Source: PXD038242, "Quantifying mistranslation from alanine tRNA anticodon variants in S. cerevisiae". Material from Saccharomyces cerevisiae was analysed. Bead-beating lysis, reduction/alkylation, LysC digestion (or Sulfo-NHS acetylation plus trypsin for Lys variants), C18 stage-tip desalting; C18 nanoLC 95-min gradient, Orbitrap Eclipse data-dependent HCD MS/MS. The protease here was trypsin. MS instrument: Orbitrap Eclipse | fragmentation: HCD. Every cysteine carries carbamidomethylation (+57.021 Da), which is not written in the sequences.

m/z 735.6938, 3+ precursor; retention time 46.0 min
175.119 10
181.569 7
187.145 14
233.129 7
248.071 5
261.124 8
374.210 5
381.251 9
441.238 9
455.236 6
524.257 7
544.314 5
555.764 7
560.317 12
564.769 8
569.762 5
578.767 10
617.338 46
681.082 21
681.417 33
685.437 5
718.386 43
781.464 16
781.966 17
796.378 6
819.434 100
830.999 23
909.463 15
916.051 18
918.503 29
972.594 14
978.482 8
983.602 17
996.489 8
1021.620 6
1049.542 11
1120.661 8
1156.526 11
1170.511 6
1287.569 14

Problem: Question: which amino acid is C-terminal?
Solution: R (arginine).

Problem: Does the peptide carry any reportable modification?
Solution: Yes, it is modified: acetylation on K4.

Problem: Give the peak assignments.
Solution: 175.12 = y1 +R, 560.32 = y5, 617.34 = y6 +G, 718.39 = y7 +T, 819.43 = y8 +T, 918.50 = y9 +V, 1049.54 = y10 +M, 796.38 = b7, 909.46 = b8 +I, 455.24 = b8++, 996.49 = b9 +S, 1156.53 = b10 +C, 578.77 = b10++, 1287.57 = b11 +M, 978.48 = b9-H2O, 569.76 = b10-H2O++, 187.15 = a2, 248.07 = internal-SC

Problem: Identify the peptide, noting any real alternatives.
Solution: TLGK[+42.0106]HCGISCMVTTGGTNLR [98%]

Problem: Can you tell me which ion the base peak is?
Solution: The ion y8 gives the peak at m/z 819.434; it corresponds to the last 8 residues (TTGGTNLR), charge 1+.